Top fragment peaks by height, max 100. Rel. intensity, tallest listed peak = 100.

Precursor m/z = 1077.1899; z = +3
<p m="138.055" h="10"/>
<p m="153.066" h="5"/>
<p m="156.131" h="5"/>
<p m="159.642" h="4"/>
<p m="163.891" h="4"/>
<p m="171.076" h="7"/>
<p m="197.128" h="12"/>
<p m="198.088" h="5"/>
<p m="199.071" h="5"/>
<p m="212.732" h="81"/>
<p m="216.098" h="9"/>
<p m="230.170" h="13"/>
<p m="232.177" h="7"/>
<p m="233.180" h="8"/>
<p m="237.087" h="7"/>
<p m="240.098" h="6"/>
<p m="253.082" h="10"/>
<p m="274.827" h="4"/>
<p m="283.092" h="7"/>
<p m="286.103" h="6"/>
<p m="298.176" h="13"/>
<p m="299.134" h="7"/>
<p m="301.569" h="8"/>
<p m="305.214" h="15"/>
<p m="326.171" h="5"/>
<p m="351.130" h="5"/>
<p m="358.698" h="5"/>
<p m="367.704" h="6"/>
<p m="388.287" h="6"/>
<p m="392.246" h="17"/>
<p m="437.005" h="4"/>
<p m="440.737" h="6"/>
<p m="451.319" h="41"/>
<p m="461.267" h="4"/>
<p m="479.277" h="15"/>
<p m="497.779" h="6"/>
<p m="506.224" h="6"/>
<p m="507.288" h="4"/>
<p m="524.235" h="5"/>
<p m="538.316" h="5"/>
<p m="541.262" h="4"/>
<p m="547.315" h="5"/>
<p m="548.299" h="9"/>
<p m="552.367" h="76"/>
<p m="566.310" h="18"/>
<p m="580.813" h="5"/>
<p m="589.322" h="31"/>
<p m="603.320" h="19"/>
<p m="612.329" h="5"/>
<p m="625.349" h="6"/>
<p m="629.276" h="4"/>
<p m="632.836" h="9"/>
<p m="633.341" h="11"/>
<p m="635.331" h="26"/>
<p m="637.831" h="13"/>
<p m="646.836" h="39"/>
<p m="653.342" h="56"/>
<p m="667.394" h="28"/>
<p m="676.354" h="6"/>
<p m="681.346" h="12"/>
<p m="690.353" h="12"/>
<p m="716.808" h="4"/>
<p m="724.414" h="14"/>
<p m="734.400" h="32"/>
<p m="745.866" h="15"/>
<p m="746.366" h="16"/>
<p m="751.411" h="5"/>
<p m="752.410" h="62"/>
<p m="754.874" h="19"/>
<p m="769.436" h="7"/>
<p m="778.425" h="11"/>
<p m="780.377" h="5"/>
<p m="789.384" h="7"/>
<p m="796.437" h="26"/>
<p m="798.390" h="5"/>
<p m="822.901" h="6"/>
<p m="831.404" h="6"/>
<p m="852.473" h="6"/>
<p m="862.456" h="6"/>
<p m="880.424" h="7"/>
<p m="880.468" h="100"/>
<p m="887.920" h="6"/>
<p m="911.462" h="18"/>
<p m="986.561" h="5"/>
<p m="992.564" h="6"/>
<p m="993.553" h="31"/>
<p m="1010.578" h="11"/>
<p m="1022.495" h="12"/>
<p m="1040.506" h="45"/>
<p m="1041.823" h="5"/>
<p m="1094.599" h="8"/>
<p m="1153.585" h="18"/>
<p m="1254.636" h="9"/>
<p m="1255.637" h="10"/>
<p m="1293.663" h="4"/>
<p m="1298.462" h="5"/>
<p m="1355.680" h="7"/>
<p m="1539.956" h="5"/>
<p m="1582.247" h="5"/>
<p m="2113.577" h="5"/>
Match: (+304.21)-SSSSVQLM(+15.99)ESSESTNTTIEDEDTK(+304.21) 90%
Elemental formula: C118[13C]14H219N29[15N]4O57S
Error: +4.8 ppm
Intensity explained: 54%
Bond coverage: 16 of 23
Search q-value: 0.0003
From protein: calcium/calmodulin-dependent protein kinase (Camk2a, A0A8I6AKH1)
Species: Rattus norvegicus
Fragment assignments: 880.468: b6, 552.367: y2, 752.410: b5, 653.342: b4, 1040.506: y6, 451.319: y1, 734.400: b5-H2O, 993.553: b7, 667.394: y3, 635.331: b4-H2O, 796.437: y4, 566.310: b3, 911.462: y5, 1153.585: y7, 392.246: b1, 305.214: cleaved tag, 479.277: b2, 724.414: a5, 1022.495: y6-H2O, 778.425: y4-H2O, 1255.637: y8 M+1, 216.098: int(TN), 1254.636: y8, 548.299: b3-H2O, 1355.680: y9, 625.349: a4, 862.456: b6-H2O, 852.473: a6, 198.088: int(TN-H2O), 538.316: a3, 461.267: b2-H2O

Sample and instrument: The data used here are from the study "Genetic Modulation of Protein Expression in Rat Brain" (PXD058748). Sample origin: Rattus norvegicus. Sample details: material: whole brain. Digest: trypsin. These are HCD spectra acquired on Orbitrap Fusion.